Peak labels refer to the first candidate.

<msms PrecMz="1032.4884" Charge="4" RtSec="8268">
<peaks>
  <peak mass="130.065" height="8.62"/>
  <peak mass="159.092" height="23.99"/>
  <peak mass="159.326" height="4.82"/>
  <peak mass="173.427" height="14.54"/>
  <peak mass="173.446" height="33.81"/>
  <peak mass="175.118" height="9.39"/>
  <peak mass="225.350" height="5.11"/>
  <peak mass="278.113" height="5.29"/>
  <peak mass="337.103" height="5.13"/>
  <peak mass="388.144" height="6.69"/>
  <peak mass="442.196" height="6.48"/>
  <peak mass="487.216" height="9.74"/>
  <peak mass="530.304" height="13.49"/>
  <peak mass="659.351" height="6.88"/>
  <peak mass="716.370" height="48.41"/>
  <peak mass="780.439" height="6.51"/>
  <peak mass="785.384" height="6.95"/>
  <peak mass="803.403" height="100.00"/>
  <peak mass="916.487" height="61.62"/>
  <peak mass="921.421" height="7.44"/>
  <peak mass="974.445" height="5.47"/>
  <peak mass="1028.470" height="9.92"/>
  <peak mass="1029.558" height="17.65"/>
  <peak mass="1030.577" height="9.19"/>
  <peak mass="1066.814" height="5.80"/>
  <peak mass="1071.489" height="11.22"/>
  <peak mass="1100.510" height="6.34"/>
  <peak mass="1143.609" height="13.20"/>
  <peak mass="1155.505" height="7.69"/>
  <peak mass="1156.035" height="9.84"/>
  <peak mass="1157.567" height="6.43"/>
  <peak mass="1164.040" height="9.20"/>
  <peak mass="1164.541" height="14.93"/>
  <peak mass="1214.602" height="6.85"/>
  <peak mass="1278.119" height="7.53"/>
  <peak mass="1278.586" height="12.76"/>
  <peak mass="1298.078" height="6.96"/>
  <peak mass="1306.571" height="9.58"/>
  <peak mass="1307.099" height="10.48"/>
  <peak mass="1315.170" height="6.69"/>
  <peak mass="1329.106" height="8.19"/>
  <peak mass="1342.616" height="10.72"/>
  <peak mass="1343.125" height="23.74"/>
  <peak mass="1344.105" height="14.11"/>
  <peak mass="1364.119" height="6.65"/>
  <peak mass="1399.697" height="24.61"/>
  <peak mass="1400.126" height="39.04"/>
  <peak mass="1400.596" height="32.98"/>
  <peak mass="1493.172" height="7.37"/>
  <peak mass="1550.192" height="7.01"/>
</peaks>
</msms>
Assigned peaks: 175.118 is y1 +R; 530.304 is y4 +QQV; 659.351 is y5 +E; 716.370 is y6 +G; 803.403 is y7 +S; 916.487 is y8 +L; 1029.558 is y9 +L; 1143.609 is y10 +N; 388.144 is b4; 487.216 is b5 +V; 1164.040 is b20++; 1342.616 is b23++ +PME; 785.384 is y7-H2O; 1100.510 is y19-NH3++; 1155.505 is b20-NH3++; 159.092 is imm(W); 1164.541 is b20++ 13C; 1343.125 is b23++ 13C
Sequence: SGENVSFSEEWQRFARSVETPMENWNLLSGEQQVR, probability 0.90
Mods: none | Molecular formula: C178H268N52O60S | Theoretical neutral mass: 4125.9239 Da | Neutral mass: 4125.924 Da | Residues whose order the peaks leave open: S1-N4, S6-T20, P21-E23, N24-W25, Q32-V34

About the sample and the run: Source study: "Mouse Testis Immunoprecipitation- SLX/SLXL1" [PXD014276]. The sample under study is from Mus musculus. The sample: material: testis lysate; treatment: SLX/SLXL1 antibody immunoprecipitation. Digested with trypsin. MS/MS fragmentation: HCD.